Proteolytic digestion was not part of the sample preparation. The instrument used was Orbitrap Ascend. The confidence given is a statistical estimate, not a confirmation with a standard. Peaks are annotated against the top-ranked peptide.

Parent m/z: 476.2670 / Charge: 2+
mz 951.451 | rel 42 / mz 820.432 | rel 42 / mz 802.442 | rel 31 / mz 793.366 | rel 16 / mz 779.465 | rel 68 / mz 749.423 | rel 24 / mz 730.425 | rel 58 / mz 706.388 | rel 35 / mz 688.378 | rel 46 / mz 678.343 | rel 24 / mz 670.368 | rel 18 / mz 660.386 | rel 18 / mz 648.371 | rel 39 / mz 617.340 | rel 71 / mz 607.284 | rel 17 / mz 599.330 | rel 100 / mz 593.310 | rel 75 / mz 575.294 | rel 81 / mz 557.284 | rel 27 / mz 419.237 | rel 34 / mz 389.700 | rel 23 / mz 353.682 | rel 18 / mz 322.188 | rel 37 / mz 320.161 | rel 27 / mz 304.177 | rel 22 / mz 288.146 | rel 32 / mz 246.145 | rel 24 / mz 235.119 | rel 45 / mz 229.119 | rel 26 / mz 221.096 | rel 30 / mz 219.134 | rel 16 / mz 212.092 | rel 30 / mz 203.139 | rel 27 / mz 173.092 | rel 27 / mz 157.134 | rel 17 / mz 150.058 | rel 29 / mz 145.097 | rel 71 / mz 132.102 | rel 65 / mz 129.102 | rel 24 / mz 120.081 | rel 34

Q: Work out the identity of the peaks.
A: 132.102 = y1, 246.145 = y2, 235.119 = b2, 419.237 = b4, 593.310 = b6, 706.388 = b7, 820.432 = b8, 229.119 = y2-NH3, 288.146 = b3-H2O, 575.294 = b6-H2O, 688.378 = b7-H2O

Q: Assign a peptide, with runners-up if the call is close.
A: HPAISSINL, almost certain, 99%

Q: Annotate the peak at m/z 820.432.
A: Peak at m/z 820.432, assigned b8: the first 8 residues (HPAISSIN), charge 1+.